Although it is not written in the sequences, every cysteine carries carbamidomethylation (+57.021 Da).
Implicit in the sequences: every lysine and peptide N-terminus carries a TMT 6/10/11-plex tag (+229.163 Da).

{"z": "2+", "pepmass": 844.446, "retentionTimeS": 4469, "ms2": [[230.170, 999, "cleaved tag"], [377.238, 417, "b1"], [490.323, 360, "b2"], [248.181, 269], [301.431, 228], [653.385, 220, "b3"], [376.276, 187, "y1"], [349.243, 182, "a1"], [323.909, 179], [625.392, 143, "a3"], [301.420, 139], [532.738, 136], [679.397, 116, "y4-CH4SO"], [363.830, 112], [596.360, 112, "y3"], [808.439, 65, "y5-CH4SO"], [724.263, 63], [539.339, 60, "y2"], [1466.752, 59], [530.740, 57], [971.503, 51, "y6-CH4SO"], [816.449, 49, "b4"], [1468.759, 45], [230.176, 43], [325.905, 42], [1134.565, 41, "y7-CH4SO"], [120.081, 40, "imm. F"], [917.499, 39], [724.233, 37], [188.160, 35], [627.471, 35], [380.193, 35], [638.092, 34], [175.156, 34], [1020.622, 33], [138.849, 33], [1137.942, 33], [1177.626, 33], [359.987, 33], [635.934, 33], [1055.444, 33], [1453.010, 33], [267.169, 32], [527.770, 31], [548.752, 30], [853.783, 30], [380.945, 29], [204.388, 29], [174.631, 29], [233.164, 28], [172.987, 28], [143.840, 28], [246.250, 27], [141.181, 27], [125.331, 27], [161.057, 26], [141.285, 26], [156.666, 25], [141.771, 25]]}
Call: FLYYEM[+15.9949]GYK
Reliability: 99%
Monoisotopic mass: 1686.8733 Da | Explained intensity: 56% | Backbone bonds with an ion: 7 of 8 | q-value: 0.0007 | From protein: Glycerol-3-phosphate dehydrogenase, mitochondrial (Gpd2, Q64521) | Organism: Mus musculus | Observed mass: 1686.877 Da | Residues whose order the peaks leave open: E5-M6

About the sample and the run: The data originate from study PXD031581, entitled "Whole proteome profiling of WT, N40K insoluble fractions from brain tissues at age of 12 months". The origin of the sample is Mus musculus. Conditions of this sample: run type: fraction series; material: hippocampus; time: 12 months of age; extract: RIPA-insoluble fraction (8 M urea, 2% SDS); tmt mix: wild type and N40K transgenic; fraction: 29. Proteolytic enzyme: trypsin. Which instrument and fragmentation? Q Exactive HF and HCD.